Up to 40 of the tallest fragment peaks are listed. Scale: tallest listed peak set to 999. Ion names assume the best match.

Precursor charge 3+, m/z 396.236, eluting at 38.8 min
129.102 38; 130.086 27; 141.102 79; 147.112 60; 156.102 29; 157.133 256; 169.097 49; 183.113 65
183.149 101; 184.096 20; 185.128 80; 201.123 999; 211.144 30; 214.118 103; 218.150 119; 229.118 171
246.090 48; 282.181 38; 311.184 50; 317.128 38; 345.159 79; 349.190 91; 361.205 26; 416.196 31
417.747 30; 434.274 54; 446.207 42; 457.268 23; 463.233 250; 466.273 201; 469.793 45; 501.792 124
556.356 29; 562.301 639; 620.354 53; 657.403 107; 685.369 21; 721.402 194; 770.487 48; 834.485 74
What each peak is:
147.112  y1 +K
620.354  y5
721.402  y6 +T
361.205  y6 2+
834.485  y7 +I
417.747  y7 2+
466.273  y8 2+ +P
311.184  y8 3+
501.792  y9 2+ +A
185.128  b2 +AI
129.102  y1-H2O
130.086  y1-NH3
556.356  y5-CH4SO
657.403  y6-CH4SO
770.487  y7-CH4SO
434.274  y8-CH4SO 2+
457.268  y8-H2O 2+
469.793  y9-CH4SO 2+
157.133  a2
282.181  int(IAP)
Interpretation: AIAPITGM[Oxidation]LRK - 99%
Elemental formula: C52H95N15O14S
Intensity explained: 34%
Cleavages seen: 6 of 10
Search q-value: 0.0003
Precursor neutral mass: 1185.686 Da
Residues the ladder does not order: A1-I2, G7-R10

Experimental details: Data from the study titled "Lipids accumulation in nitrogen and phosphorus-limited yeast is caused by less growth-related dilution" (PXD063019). The study covers Yarrowia lipolytica and Rhodotorula toruloides. Recorded for this sample: strain: IFO0880; material: cells; method: label-free data-dependent acquisition, Orbitrap Fusion Lumos. Protease: trypsin. These are HCD spectra.